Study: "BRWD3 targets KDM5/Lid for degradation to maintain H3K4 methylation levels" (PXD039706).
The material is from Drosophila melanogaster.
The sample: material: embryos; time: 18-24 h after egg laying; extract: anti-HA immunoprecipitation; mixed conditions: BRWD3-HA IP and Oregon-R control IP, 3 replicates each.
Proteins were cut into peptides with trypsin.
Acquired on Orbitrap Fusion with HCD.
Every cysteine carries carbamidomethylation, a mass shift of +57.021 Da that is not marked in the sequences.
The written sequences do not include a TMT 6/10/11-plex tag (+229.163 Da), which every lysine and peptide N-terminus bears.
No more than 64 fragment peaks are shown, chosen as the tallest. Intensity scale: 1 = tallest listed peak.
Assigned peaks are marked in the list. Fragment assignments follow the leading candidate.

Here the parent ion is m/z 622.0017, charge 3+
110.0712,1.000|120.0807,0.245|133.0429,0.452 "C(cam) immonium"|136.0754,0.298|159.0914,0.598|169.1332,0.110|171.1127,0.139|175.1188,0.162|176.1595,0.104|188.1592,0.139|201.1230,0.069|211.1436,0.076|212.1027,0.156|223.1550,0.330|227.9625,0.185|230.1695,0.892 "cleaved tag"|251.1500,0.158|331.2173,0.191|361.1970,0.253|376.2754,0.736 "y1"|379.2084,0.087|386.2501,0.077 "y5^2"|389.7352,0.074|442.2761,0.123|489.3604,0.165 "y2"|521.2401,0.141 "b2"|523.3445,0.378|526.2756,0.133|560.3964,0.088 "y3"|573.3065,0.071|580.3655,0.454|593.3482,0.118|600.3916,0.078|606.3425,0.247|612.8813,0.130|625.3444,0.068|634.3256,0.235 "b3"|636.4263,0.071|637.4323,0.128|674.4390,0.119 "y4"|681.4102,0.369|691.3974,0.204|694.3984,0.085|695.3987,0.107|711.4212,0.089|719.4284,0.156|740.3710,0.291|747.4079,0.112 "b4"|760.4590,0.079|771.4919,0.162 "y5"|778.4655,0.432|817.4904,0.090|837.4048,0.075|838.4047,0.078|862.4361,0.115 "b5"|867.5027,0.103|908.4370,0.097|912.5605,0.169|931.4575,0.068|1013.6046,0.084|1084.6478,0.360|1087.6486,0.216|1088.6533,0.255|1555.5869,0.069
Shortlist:
- MCILDCAPNALK: 0.99
Modified residues: only the fixed ones | Molecular formula: C74[13C]8H140N18[15N]2O22S3 | Monoisotopic mass: 1862.9822 Da | Share of listed intensity explained: 25% | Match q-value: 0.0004